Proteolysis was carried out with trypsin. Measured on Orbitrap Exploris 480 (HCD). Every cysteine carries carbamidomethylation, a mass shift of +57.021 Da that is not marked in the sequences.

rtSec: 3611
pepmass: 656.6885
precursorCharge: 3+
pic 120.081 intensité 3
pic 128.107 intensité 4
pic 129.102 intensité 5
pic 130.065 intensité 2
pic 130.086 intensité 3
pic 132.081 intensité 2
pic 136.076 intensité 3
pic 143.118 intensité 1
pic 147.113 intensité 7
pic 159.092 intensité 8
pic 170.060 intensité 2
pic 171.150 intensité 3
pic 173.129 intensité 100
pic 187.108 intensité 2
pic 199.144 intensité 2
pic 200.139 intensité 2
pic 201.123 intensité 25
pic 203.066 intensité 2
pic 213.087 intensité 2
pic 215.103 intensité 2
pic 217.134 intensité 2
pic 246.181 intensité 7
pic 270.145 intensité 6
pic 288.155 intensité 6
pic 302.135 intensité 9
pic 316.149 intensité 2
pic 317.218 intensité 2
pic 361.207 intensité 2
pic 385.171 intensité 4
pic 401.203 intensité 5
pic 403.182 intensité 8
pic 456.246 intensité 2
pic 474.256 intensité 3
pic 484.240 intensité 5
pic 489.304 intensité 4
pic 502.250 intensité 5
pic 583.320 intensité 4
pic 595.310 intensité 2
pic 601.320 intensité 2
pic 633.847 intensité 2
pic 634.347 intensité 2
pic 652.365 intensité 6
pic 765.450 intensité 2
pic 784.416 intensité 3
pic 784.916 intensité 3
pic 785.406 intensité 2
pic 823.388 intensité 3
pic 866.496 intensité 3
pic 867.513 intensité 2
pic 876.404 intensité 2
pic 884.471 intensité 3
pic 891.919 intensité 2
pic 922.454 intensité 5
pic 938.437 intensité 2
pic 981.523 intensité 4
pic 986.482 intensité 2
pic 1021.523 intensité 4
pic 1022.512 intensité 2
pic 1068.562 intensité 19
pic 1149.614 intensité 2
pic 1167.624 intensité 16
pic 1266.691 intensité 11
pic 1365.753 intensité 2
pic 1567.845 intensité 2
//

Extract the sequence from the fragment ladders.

Neutral mass 1967.044 Da (precursor m/z 656.6885, 3+).

y series (read from the C-terminus; start 19.018, water plus a proton):
y1 147.113: +128.095 = K
y2 246.181: +99.068 = V
y3 361.207: +115.026 = D
y4 489.304: +128.097 = K
y5 652.365: +163.061 = Y
y6 765.450: +113.085 = L/I
y7 866.496: +101.046 = T
y8 981.523: +115.027 = D
y9 1068.562: +87.039 = S
y10 1167.624: +99.062 = V
y11 1266.691: +99.067 = V
y12 1365.753: +99.062 = V
From the end of the y ladder to the whole peptide (MH+): 602.30 = a stretch of undetermined residues

Starting from a proton (1.007), the b series reads from the N-terminus:
b2 201.123: +200.116 = perhaps L/I + S, or T + V (order unknown)
b3 288.155: +87.032 = S

Given the precursor mass, the b ion at 288.155 and the y ion at 1365.753 break bonds that are 315.15 apart: a stretch of undetermined residues

Result: [200.116 Da]S[315.15 Da]VVVSDTLYKDVK, incomplete where a mass is shown. Each L may be isoleucine.

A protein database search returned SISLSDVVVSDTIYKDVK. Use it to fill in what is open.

200.116: SI, 200.116 by calculation
315.15: LSD, 315.143 by calculation
Total: 1967.046 Da calculated, 1967.044 Da from the precursor.

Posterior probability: 0.99
Identified fragments:
| m/z | ion |
|---|---|
| 129.102 | y1-H2O |
| 130.086 | y1-NH3 |
| 136.076 | Imm-Y |
| 147.113 | y1 |
| 171.150 | VV-CO internal |
| 173.129 | a2 |
| 187.108 | VS internal |
| 199.144 | VV internal |
| 201.123 | b2 |
| 203.066 | SD internal |
| 215.103 | DV internal |
| 246.181 | y2 |
| 270.145 | b3-H2O |
| 288.155 | b3 |
| 302.135 | SDV internal |
| 316.149 | LSD internal |
| 361.207 | y3 |
| 401.203 | SDVV internal |
| 403.182 | SLSD internal |
| 489.304 | y4 |
| 633.847 | y11 2+ |
| 634.347 | y11 2+ 13C |
| 652.365 | y5 |
| 765.450 | y6 |
| 784.416 | y14 2+ |
| 784.916 | y14 2+ 13C |
| 866.496 | y7 |
| 884.471 | y16 2+ |
| 981.523 | y8 |
| 1068.562 | y9 |
| 1149.614 | y10-H2O |
| 1167.624 | y10 |
| 1266.691 | y11 |
| 1365.753 | y12 |